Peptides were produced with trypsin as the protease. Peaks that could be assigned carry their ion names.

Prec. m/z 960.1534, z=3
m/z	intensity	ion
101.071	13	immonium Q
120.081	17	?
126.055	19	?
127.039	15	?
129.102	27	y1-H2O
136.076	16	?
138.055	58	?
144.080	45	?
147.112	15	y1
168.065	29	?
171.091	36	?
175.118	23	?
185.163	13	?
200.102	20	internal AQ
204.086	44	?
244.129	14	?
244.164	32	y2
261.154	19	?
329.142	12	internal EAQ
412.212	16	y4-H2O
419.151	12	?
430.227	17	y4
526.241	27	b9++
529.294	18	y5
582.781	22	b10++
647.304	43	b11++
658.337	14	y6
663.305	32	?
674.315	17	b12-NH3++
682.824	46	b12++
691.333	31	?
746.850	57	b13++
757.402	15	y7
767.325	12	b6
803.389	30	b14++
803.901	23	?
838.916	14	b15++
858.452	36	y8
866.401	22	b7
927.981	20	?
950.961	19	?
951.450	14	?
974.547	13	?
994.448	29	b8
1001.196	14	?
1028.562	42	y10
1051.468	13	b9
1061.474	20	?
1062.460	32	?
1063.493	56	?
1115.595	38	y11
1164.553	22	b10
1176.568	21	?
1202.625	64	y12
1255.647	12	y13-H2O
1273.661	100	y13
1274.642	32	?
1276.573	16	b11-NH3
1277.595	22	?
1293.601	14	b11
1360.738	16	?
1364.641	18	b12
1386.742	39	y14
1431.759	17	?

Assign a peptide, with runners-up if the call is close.
KNHEEEVQGLEAQIASSGLTVEVDAPK, 99%

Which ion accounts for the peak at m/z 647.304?
The peak at m/z 647.304 is b11++: the first 11 residues (KNHEEEVQGLE), charge 2+.

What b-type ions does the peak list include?
b6, b7, b8, b9, b10, b11, b12, b13, b14 and b15.

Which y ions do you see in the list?
y1, y2, y4, y5, y6, y7, y8, y10, y11, y12, y13 and y14.

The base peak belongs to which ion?
Ion: y13. m/z: 1273.661. Corresponds to the last 13 residues (ASSGLTVEVDAPK), charge 1+.